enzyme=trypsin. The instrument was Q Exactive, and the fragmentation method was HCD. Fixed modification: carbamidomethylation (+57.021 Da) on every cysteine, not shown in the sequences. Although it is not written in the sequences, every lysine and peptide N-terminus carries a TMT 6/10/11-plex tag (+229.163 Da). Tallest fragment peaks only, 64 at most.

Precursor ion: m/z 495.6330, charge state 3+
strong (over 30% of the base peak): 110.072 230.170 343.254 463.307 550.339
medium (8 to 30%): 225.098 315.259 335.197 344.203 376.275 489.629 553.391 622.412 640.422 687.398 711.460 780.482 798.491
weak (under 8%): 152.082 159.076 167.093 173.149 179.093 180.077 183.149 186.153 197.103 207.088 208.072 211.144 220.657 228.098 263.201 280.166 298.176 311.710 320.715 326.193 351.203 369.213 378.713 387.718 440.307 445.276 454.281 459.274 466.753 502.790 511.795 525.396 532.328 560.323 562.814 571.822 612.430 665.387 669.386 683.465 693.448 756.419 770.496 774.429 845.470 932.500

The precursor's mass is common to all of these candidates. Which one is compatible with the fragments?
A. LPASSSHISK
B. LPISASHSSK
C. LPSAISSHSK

B

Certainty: 99%
Ion assignments: imm H = 110.072 | y3 = 550.339 | b1 = 343.254 | tag ion = 230.170 | y2 = 463.307 | b6 = 798.491 | b4 = 640.422 | b5 = 711.460 | y4-H2O++ = 335.197 | b3 = 553.391 | a1 = 315.259 | y1 = 376.275 | internal-SH = 225.098 | y4++ = 344.203 | b4-H2O = 622.412 | b6-H2O = 780.482 | y4 = 687.398 | p-H2O+++ = 489.629 | a6 = 770.496 | internal-SH-CO = 197.103 | internal-PI-CO = 183.149 | y9++ = 571.822 | a5 = 683.465 | b2 = 440.307 | y5 = 774.429 | y3-H2O = 532.328 | y5-H2O++ = 378.713 | b5-H2O = 693.448 | internal-PI = 211.144 | internal-PIS = 298.176 | a3 = 525.396 | y5++ = 387.718 | internal-SH-H2O = 207.088 | y7 = 932.500 | y9-H2O++ = 562.814 | y4-H2O = 669.386 | y7++ = 466.753 | y6 = 845.470 | b8++ = 511.795 | b7-H2O++ = 459.274 | y5-H2O = 756.419 | internal-SA = 159.076 | internal-PIS-H2O = 280.166 | b8-H2O++ = 502.790 | internal-PISA = 369.213 | a4 = 612.430